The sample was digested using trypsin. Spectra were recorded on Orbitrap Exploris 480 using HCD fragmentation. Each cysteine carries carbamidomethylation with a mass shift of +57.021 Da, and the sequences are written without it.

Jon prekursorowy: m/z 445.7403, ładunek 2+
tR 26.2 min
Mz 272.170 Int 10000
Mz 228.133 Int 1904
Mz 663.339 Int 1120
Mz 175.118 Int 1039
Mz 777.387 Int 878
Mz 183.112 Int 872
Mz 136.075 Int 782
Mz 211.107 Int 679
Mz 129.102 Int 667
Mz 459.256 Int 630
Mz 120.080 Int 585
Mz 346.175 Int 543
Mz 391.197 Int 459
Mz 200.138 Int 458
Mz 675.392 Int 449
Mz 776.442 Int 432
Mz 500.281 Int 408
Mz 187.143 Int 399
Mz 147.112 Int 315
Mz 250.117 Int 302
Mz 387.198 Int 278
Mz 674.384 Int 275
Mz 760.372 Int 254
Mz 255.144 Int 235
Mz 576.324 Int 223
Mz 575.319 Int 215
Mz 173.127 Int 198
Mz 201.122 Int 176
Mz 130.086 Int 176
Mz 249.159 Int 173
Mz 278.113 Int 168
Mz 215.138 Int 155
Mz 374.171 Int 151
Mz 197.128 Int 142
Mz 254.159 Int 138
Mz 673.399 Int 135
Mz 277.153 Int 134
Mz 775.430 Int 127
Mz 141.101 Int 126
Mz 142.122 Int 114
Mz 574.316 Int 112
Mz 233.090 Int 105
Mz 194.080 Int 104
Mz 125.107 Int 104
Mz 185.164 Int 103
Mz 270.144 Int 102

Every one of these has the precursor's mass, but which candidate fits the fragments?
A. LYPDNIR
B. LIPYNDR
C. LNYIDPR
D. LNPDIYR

C, namely LNYIDPR. b and y ions matched in the spectrum: 3 for A, 2 for B, 8 for C and 4 for D.

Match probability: 99%
Labelled peaks: y2 = 272.170 | b2 = 228.133 | y5 = 663.339 | y1 = 175.118 | y6 = 777.387 | immonium Y = 136.075 | b2-17 = 211.107 | b3 = 391.197 | a2 = 200.138 | y4 = 500.281 | internal NY-28 = 250.117 | y3 = 387.198 | y2-17 = 255.144 | internal YI-28 = 249.159 | internal NY = 278.113 | b3-17 = 374.171 | y2-18 = 254.159 | internal YI = 277.153